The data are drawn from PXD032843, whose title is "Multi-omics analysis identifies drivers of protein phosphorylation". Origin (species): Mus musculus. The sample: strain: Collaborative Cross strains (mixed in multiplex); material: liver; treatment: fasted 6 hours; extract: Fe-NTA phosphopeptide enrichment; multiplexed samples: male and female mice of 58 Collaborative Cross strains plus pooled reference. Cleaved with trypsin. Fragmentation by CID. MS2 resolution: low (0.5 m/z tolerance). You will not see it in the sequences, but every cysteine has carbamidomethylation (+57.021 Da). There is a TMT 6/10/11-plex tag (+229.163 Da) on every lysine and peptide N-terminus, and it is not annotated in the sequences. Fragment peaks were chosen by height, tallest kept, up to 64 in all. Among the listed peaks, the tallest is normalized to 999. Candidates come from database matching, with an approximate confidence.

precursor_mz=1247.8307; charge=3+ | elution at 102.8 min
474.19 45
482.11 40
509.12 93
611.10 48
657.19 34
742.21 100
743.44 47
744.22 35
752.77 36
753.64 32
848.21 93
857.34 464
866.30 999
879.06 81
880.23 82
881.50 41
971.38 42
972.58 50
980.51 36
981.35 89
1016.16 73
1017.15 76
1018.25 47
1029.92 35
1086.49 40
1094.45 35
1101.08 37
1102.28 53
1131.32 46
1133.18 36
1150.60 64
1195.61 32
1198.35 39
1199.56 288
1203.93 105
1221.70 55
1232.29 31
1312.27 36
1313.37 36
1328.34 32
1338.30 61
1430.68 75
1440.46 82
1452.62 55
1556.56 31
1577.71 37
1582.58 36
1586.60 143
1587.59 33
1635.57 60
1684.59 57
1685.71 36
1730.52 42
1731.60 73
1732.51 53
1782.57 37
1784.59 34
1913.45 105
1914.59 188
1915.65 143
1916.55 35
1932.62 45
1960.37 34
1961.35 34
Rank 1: EDNS[Phospho]EGEEILEEVGGDPEEEDDHHMEFCR [confident]
Mods: phosphorylation on S4; Formula: C146[13C]4H223N39[15N]O66PS2; Theoretical neutral mass: 3740.4607 Da; Mass error: +2.6 ppm; Share of listed intensity explained: 45%; Bond coverage: 15 of 28; From protein: Chromodomain-helicase-DNA-binding protein 4 (Chd4, Q6PDQ2); Location: 418-446; Protein's organism: Mus musculus
Annotated peaks:
b2: 474.19
y3: 482.11
y7^2: 509.12
y4: 611.10
b4-H3PO4: 657.19
y5: 742.21
y11^2: 752.77
y21^3: 848.21
b5-H2O or y13^2: 866.30
y6: 879.06
y16^2: 980.51
y7: 1016.16
y17^2: 1029.92
y18^2: 1094.45
y8: 1131.32
b20-H3PO4^2: 1199.56
b9: 1312.27
b9 isotope: 1313.37
y26^2: 1577.71
b13-H3PO4: 1684.59
b13-H3PO4 isotope: 1685.71
y13: 1730.52
b13: 1782.57